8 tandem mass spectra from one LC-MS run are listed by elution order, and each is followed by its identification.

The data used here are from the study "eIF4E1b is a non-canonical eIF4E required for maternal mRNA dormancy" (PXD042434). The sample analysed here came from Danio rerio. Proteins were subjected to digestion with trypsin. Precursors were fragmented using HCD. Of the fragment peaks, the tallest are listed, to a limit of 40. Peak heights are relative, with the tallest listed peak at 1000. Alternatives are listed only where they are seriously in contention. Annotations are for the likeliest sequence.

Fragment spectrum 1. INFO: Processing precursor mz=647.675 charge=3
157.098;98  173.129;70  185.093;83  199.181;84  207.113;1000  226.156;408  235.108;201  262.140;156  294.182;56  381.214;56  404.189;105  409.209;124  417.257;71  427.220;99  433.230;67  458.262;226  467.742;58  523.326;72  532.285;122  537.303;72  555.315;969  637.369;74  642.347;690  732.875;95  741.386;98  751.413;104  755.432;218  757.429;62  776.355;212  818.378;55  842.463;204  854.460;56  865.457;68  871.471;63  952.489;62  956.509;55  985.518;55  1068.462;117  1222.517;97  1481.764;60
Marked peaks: 207.113 is a2 | 555.315 is y5 | 642.347 is y6 | 226.156 is int PK | 458.262 is y4 | 755.432 is y7 | 842.463 is y8 | 235.108 is b2 | 262.140 is y2 | 409.209 is int PPVD | 741.386 is y14^2 | 157.098 is int SP-CO | 732.875 is y14-NH3^2 | 185.093 is int SP | 637.369 is int PKPTVN | 523.326 is int PKPTV | 537.303 is y5-H2O | 871.471 is b8 | 757.429 is b7 | 1481.764 is y14 | 294.182 is int PPV | 381.214 is int SPPV | 956.509 is y9 | 985.518 is b9
Best hit: AYPKPTVNNNSISPPVDK
Reliability: very strong
Could also be: none found
Bonds covered: 11 of 17; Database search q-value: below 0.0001

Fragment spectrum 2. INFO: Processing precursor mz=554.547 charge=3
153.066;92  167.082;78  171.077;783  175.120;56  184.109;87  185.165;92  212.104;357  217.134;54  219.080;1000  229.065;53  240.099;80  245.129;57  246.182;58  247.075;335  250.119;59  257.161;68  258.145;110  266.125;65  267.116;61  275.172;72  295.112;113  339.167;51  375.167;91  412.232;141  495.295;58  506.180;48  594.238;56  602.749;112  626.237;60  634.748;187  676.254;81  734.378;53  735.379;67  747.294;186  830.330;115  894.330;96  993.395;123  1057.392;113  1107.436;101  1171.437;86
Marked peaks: 219.080 is a2 | 212.104 is int PN | 247.075 is b2 | 634.748 is y10^2 | 747.294 is y6 | 412.232 is y3 | 993.395 is y8-CH4SO | 830.330 is y7-CH4SO | 1057.392 is y8 | 602.749 is y10-CH4SO^2 | 258.145 is y2-NH3 | 1107.436 is y9-CH4SO | 894.330 is y7 | 375.167 is int PNY | 184.109 is int PN-CO | 1171.437 is y9 | 676.254 is y5 | 275.172 is y2 | 257.161 is y2-H2O | 266.125 is int HQ | 626.237 is y10-NH3^2 | 245.129 is int FP | 217.134 is int FP-CO | 229.065 is b2-H2O
Best hit: DMFPNYM[+15.9949]AC[+45.9877]DHQK
Reliability: strong
Could also be: none found

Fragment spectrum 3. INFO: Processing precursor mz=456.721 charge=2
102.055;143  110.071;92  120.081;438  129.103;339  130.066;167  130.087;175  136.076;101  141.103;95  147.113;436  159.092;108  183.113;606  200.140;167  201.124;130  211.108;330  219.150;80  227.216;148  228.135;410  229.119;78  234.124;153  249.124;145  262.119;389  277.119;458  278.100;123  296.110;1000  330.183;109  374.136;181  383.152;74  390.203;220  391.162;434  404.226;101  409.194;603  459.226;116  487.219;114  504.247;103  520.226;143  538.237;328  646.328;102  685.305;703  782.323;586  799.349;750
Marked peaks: 296.110 is y2 | 799.349 is y6 | 685.305 is y5 | 409.194 is y3 | 782.323 is y6-NH3 | 277.119 is int FE | 120.081 is F immonium | 147.113 is y1 | 391.162 is int NFE | 228.135 is b2 | 262.119 is int NF | 129.103 is y1-H2O | 211.108 is b2-NH3 | 538.237 is y4 | 390.203 is int FEL | 130.087 is y1-NH3 | 200.140 is a2 | 234.124 is int NF-CO | 249.124 is int FE-CO | 102.055 is E immonium | 520.226 is y4-H2O | 278.100 is y2-H2O | 487.219 is b4-NH3 | 504.247 is b4
Best hit: LNFELC[+45.9877]K
Reliability: strong
Could also be: none found

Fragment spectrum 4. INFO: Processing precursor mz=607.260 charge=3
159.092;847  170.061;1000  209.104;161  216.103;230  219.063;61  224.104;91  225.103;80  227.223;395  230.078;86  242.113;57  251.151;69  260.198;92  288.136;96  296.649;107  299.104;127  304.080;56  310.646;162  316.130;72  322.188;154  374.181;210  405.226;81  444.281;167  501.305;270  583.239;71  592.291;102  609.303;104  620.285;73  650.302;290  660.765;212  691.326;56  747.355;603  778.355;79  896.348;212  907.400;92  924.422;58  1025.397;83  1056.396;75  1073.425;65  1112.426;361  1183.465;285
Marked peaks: 159.092 is W immonium | 747.355 is y7 | 1112.426 is y10 | 650.302 is y6 | 1183.465 is y11 | 501.305 is y5 | 660.765 is y12^2 | 896.348 is y8 | 374.181 is y7^2 | 444.281 is y4 | 209.104 is int HA | 322.188 is int ALH | 288.136 is a2 | 260.198 is y2 | 224.104 is int GPS-H2O | 1025.397 is y9 | 316.130 is b2 | 251.151 is int LH | 1073.425 is b9 | 924.422 is b8 | 242.113 is int GPS | 304.080 is int PC[+45.9877]G
Best hit: WEALHASEC[+45.9877]PC[+45.9877]GPSLK
Reliability: strong
Could also be: none found

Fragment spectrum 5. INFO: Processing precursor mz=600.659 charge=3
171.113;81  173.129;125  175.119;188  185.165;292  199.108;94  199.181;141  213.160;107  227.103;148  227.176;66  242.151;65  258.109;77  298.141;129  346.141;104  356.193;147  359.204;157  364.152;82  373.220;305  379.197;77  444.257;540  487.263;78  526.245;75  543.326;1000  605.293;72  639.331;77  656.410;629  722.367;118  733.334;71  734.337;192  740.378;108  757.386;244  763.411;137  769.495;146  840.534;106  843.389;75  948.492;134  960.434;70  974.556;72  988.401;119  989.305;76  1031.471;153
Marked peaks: 543.326 is y5 | 656.410 is y6 | 444.257 is y4 | 373.220 is y3 | 185.165 is int IV-CO | 734.337 is b6 | 175.119 is y1 | 1031.471 is b9 | 227.103 is int EP | 356.193 is y3-NH3 | 769.495 is y7 | 199.181 is int II-CO | 298.141 is int PEA | 213.160 is int IV | 840.534 is y8 | 346.141 is b3-H2O | 199.108 is int PT | 364.152 is b3 | 171.113 is int VA | 258.109 is int QE | 605.293 is b5 | 960.434 is b8 | 227.176 is int II | 242.151 is int IQ
Best hit: FSEIQEPEAIIVAPTR
Reliability: very strong
Could also be: none found
Bonds covered: 10 of 15; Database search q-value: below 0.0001

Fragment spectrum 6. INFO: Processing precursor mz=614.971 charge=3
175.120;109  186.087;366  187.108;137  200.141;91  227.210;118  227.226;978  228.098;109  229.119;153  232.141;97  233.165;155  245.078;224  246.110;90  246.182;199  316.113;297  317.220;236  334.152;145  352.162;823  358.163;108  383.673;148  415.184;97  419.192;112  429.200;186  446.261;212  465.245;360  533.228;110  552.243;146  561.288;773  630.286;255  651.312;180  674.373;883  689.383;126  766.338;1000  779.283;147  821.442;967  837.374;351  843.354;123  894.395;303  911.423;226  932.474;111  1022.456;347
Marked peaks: 766.338 is b7 | 821.442 is y7 | 674.373 is y6 | 352.162 is b3 | 561.288 is y5 | 186.087 is int GQ | 465.245 is b4 | 837.374 is b8 | 1022.456 is b10 | 894.395 is b9 | 316.113 is int EDA | 317.220 is y3 | 245.078 is int ED | 446.261 is y4 | 246.182 is y2 | 429.200 is int LDEA | 651.312 is b6 | 229.119 is int LD | 383.673 is b7^2 | 334.152 is b3-H2O | 187.108 is a2 | 419.192 is b8^2 | 932.474 is y8-NH3 | 358.163 is int LDE | 415.184 is int IGED
Best hit: DVHIGEDAGQFLDEAVK
Reliability: very strong
Could also be: none found
Bonds covered: 12 of 16; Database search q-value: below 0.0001

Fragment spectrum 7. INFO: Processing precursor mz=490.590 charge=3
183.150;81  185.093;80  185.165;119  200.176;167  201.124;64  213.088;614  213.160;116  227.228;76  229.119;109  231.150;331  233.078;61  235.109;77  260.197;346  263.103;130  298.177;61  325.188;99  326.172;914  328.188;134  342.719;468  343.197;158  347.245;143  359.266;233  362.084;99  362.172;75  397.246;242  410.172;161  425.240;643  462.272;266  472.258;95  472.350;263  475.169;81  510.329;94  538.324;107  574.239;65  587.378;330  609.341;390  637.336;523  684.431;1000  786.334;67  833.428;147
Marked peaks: 684.431 is y6 | 326.172 is b3-NH3 | 425.240 is int PDIV | 213.088 is int PD | 637.336 is b5 | 342.719 is y6^2 | 609.341 is a5 | 260.197 is y2 | 587.378 is y5 | 472.350 is y4 | 359.266 is y3 | 200.176 is a2 | 410.172 is int DFF | 343.197 is b3 | 833.428 is y7 | 328.188 is int DIV | 263.103 is int DF | 185.165 is int IV-CO | 213.160 is int IV | 229.119 is int DI | 538.324 is int PDIVI | 362.084 is int C[+45.9877]PD | 325.188 is b3-H2O | 472.258 is b4-H2O | 475.169 is int C[+45.9877]PDI | 185.093 is int PD-CO | 235.109 is int DF-CO | 362.172 is int VDF | 786.334 is b6 | 201.124 is int DI-CO
Best hit: KVDFFC[+45.9877]PDIVIK
Reliability: strong
Could also be: none found

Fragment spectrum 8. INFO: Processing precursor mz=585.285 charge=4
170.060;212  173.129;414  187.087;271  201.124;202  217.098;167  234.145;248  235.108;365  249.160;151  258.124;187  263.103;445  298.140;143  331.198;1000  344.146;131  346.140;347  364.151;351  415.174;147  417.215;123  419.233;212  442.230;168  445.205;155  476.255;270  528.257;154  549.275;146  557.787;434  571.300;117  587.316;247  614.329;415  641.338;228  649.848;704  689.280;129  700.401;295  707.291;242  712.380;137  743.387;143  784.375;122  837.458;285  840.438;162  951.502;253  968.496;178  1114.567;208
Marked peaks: 331.198 is y3 | 649.848 is y11^2 | 263.103 is b2 | 557.787 is y9^2 | 614.329 is y10^2 | 173.129 is int TV-CO | 235.108 is a2 | 364.151 is b3 | 346.140 is b3-H2O | 700.401 is y6 | 837.458 is y7 | 476.255 is y8^2 | 951.502 is y8 | 234.145 is y2 | 587.316 is y5 | 707.291 is b6 | 641.338 is y11-NH3^2 | 419.233 is y7^2 | 1114.567 is y9 | 201.124 is int TV | 258.124 is int WA | 442.230 is y4-NH3 | 445.205 is b4-H2O | 528.257 is int LYNH | 415.174 is int YNH | 549.275 is y9-NH3^2 | 344.146 is int VED | 689.280 is b6-H2O
Best hit: FDTVEDFWALYNHIQQPSK
Reliability: very strong
Could also be: none found
Bonds covered: 12 of 18; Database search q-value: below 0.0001